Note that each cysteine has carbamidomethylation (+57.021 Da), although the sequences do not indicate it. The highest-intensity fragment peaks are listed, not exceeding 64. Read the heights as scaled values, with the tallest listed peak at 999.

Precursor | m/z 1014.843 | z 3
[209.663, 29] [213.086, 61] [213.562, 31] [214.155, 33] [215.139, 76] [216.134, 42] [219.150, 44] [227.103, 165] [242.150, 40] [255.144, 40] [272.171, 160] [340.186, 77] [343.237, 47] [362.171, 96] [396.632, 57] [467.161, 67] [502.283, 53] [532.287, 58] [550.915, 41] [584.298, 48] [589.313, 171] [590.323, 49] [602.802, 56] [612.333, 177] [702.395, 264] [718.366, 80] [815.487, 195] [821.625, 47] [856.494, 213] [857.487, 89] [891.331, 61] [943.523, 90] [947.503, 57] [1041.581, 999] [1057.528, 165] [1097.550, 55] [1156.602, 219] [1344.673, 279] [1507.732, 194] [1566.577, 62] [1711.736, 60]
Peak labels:
| m/z | ion |
|---|---|
| 272.171 | y2 +PR |
| 502.283 | y4 +MV |
| 589.313 | y5 +S |
| 702.395 | y6 +L |
| 815.487 | y7 +L |
| 1041.581 | y9 +PE |
| 1156.602 | y10 +D |
| 1344.673 | y12 +GM |
| 1507.732 | y13 +Y |
| 242.150 | b2 +QL |
| 718.366 | b12^2 |
| 255.144 | y2-NH3 |
| 532.287 | b5-NH3 |
| 1057.528 | b9-NH3 |
| 602.802 | b10-NH3^2 |
| 214.155 | a2 |
| 213.086 | internal DP |
| 227.103 | internal PE |
| 340.186 | internal PEL |
| 362.171 | internal FVD |
| 467.161 | internal YGMD |
Top hit: QLGLHPNWQFVDVYGMDPELLSMVPR picked at isotope +1 (90%)
Chemical formula: C139H209N35O38S2; Monoisotopic mass: 3040.4939 Da; Share of listed intensity explained: 72%; Bonds covered: 11 of 25; Protein match: Ubiquitin carboxyl-terminal hydrolase isozyme L3 (UCHL3, P15374); Residues: 22-47; Taxon: Homo sapiens; Measured neutral mass: 3041.507 Da (M+1 peak); Stretches of unproven order: Q1-L2, G3-D12, G15-M16, P18-E19, M23-V24, P25-R26

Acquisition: Organism of origin: Homo sapiens. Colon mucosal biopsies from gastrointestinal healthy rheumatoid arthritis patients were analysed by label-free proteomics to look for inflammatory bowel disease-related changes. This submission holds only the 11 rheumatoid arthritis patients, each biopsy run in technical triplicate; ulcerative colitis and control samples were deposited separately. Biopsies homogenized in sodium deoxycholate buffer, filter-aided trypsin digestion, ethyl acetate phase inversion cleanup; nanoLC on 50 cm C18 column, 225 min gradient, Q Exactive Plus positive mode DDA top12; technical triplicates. The digesting enzyme was trypsin. Dissociation method: HCD.